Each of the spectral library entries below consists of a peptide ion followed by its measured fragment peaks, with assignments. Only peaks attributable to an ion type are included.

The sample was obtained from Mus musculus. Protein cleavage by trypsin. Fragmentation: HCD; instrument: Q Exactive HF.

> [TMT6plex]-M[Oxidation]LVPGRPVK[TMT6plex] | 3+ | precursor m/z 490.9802
230.170 909 "whole tag"
286.702 100 "y3++"
311.183 153 "int. PGR"
376.275 645 "y1"
377.205 89 "b1"
426.291 603 "b2-CH4SO"
433.277 91 "y6-NH3++"
469.647 212 "p-CH4SO+++"
475.344 259 "y2"
525.360 797 "b3-CH4SO"
547.866 100 "y8++"
572.397 999 "y3"
589.358 110 "b3"
679.435 57 "b5-CH4SO"
768.493 62 "y5-NH3"
865.546 177 "y6-NH3"
882.573 231 "y6"
Reliability: 0.98

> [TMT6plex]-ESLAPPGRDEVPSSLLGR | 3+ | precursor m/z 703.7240
158.092 279 "y1-NH3"
175.119 529 "y1"
215.114 172 "y2-NH3"
230.170 999 "whole tag"
232.141 129 "y2"
328.199 69 "y3-NH3"
331.218 197 "a1"
359.213 215 "b1"
385.208 147 "int. PSSL"
446.245 291 "b2"
531.335 252 "a3"
559.329 513 "b3"
602.371 188 "a4"
630.366 952 "b4"
690.869 64 "b11++"
729.425 567 "y7"
828.494 219 "y8"
957.536 74 "y9"
1072.563 179 "y10"
Reliability: 0.99

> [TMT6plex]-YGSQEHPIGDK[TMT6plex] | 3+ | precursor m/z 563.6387
136.076 142 "imm Y"
183.149 334 "int. PI-CO"
211.145 21 "int. PI"
230.171 706 "whole tag"
235.119 37 "int. HP"
249.099 25 "int. EH-H2O"
267.109 21 "int. EH"
365.239 26 "a1"
376.275 483 "y1"
383.192 19 "int. PIGD"
393.234 111 "b1"
448.265 999 "y6++"
450.256 58 "b2"
491.303 82 "y2"
509.292 20 "a3"
519.276 28 "b3-H2O"
537.287 150 "b3"
548.324 513 "y3"
637.350 101 "a4"
647.334 23 "b4-H2O"
661.409 220 "y4"
665.346 302 "b4"
758.461 155 "y5"
766.395 214 "a5"
794.389 376 "b5"
Reliability: 0.99

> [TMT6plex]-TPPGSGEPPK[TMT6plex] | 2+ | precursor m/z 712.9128
145.061 30 "int. GS"
155.082 55 "int. PG"
167.118 29 "int. PP-CO"
187.071 32 "int. GE"
195.113 45 "int. PP"
230.170 851 "whole tag"
242.114 78 "int. PGS"
252.134 39 "int. PPG"
274.104 31 "int. SGE"
299.135 52 "int. PGSG"
303.223 350 "a1"
331.218 349 "b1"
339.166 28 "int. PPGS"
376.276 641 "y1"
396.188 42 "int. PPGSG"
428.178 156 "int. PGSGE"
473.329 359 "y2"
525.230 298 "int. PPGSGE"
547.806 64 "y9++"
552.372 44 "y3-H2O"
570.382 999 "y3"
681.414 28 "y4-H2O"
699.426 27 "y4"
756.447 43 "y5"
827.446 31 "a7"
843.480 28 "y6"
855.442 73 "b7"
900.500 78 "y7"
997.552 99 "y8"
1094.604 136 "y9"
Reliability: 0.99

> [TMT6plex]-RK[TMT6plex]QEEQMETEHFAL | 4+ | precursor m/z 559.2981
120.081 999 "imm F"
132.102 47 "y1"
203.139 61 "y2"
230.170 292 "whole tag"
377.229 42 "b5+++"
419.915 127 "b6+++"
463.596 53 "b7+++"
500.819 41 "b4++"
506.610 188 "b8+++"
540.293 64 "b9+++"
556.827 39 "b5-NH3++"
565.340 104 "b5++"
620.856 57 "b6-NH3++"
629.369 189 "b6++"
694.891 80 "b7++"
759.411 223 "b8++"
759.913 228 "b8++ M+1"
800.930 126 "b9-H2O++"
809.936 80 "b9++"
810.438 95 "b9++ M+1"
874.459 62 "b10++"
874.958 79 "b10++ M+1"
Reliability: 0.99